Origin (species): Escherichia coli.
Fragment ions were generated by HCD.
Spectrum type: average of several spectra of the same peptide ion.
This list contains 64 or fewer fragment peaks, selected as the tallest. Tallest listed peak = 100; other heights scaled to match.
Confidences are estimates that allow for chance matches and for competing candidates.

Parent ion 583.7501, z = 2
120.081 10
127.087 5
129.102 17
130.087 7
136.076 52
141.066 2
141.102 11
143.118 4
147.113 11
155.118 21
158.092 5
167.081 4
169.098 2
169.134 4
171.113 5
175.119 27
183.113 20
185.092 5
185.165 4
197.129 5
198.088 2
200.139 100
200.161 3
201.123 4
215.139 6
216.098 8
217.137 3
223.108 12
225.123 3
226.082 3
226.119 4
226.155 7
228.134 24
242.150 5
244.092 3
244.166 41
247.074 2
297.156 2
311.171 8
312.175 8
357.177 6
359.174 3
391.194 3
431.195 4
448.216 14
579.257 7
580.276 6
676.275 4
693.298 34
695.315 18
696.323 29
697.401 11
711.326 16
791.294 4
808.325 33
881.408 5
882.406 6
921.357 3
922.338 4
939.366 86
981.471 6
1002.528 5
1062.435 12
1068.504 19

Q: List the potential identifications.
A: NIMDNMGSER
Probability: 0.99

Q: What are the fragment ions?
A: y(1)-NH3 at 158.09 | y(1) at 175.12 | a(2) at 200.14 | b(2) at 228.13 | int. MD at 247.07 | b(3) at 359.17 | y(3) at 391.19 | y(4) at 448.22 | y(5) at 579.26 | y(6)-NH3 at 676.28 | y(6) at 693.30 | y(7)-NH3 at 791.29 | y(7) at 808.33 | y(8)-H2O at 921.36 | y(8)-NH3 at 922.34 | y(8) at 939.37

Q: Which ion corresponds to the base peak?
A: The peak at m/z 200.139 is a(2): the first 2 residues (NI), charge 1+, minus CO.

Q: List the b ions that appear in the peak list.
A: b2 and b3.

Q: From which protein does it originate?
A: Inner membrane transport protein YbaT (ybaT, P77400), residues 302 to 311.